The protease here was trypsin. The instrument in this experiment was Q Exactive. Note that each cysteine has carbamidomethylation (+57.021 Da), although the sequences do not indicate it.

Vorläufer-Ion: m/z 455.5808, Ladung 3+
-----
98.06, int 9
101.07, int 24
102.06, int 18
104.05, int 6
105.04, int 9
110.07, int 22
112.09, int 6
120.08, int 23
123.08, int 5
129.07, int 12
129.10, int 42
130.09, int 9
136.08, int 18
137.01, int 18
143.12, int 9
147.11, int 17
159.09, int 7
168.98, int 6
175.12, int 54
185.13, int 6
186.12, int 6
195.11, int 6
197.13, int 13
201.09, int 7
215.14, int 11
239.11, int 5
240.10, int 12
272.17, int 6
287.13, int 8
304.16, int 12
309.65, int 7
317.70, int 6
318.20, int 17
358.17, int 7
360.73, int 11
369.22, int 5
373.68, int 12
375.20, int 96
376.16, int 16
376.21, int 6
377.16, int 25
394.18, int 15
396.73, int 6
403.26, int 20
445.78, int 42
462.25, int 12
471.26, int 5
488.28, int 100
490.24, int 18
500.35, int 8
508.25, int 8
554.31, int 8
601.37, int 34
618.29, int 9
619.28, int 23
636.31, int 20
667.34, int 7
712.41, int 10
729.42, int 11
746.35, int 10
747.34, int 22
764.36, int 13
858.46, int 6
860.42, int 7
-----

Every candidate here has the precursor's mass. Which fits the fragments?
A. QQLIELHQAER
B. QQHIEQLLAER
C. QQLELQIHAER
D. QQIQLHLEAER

Pick B, QQHIEQLLAER. Matched b and y ion counts: 3 for A, 10 for B, 3 for C and 3 for D.

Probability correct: 99%
Ions assigned:
| m/z | ion |
|---|---|
| 101.07 | a1 |
| 102.06 | imm(E) |
| 110.07 | imm(H) |
| 112.09 | imm(R-NH3) |
| 175.12 | y1 |
| 185.13 | int. LA |
| 201.09 | int. AE |
| 239.11 | b2-H2O |
| 240.10 | b2-NH3 |
| 287.13 | y2-NH3 |
| 304.16 | y2 |
| 309.65 | b5-H2O^2 |
| 358.17 | y3-NH3 |
| 373.68 | b6-H2O^2 |
| 375.20 | y3 |
| 377.16 | b3-NH3 |
| 394.18 | b3 |
| 471.26 | y4-NH3 |
| 488.28 | y4 |
| 490.24 | b4-NH3 |
| 508.25 | int. QHIE |
| 601.37 | y5 |
| 618.29 | b5-H2O |
| 619.28 | b5-NH3 |
| 636.31 | b5 |
| 729.42 | y6 |
| 746.35 | b6-H2O |
| 747.34 | b6-NH3 |
| 764.36 | b6 |
| 858.46 | y7 |
| 860.42 | b7-NH3 |